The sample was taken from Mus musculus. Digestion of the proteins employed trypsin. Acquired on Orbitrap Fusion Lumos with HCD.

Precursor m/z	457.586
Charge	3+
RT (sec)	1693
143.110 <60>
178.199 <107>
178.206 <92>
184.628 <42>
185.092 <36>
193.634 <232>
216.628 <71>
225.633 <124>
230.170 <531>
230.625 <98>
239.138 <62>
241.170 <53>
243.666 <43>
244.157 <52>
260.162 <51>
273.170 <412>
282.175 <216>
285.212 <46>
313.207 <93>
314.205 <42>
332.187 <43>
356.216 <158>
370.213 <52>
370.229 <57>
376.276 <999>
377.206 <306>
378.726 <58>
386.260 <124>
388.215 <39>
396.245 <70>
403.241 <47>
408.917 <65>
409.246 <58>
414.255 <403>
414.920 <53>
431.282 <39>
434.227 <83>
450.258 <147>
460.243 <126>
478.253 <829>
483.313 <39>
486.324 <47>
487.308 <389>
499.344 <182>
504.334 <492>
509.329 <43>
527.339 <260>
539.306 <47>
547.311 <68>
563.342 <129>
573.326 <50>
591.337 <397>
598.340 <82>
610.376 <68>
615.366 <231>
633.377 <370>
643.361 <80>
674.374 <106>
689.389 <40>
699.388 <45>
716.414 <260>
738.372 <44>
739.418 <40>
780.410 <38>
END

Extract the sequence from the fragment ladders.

Precursor m/z 457.586 at 3+ works out to 1369.736 Da neutral mass.

From the C-terminus, the y series, with water plus one proton (19.018) as its origin:
y1 376.276: +357.258 = K(+229.16)
y2 504.334: +128.058 = Q
y3 633.377: +129.043 = E
y4 780.410: +147.033 = M(+15.99)
The whole peptide (MH+) lies 590.33 above the last y ion, matching a gap, left open

Starting from a proton (1.007), the b series reads from the N-terminus:
b1 377.206: +376.199 = M(+15.99) with the terminal +229.16
b2 478.253: +101.047 = T
b3 591.337: +113.084 = L/I
b4 738.372: +147.035 = M(+15.99)
From: last b ion; to: whole peptide (MH+ - H2O); difference: 614.36 = a gap, left open

The peptide that matches is [TMT6plex]-M[Oxidation]TIM[Oxidation]EQK[TMT6plex], with a calculated mass of 1369.735 Da. Note that the steps do not separate L from I.

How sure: 99%
Fragment annotation: 230.170 [cleaved tag], 244.157 [y2-17^2], 332.187 [y6^3], 376.276 [y1], 377.206 [b1], 414.255 [b2-64], 450.258 [a2], 460.243 [b2-18], 478.253 [b2], 486.324 [y2-18], 487.308 [y2-17], 504.334 [y2], 527.339 [b3-64], 563.342 [a3], 573.326 [b3-18], 591.337 [b3], 615.366 [y3-18], 633.377 [y3], 674.374 [b4-64], 716.414 [y4-64], 738.372 [b4], 780.410 [y4]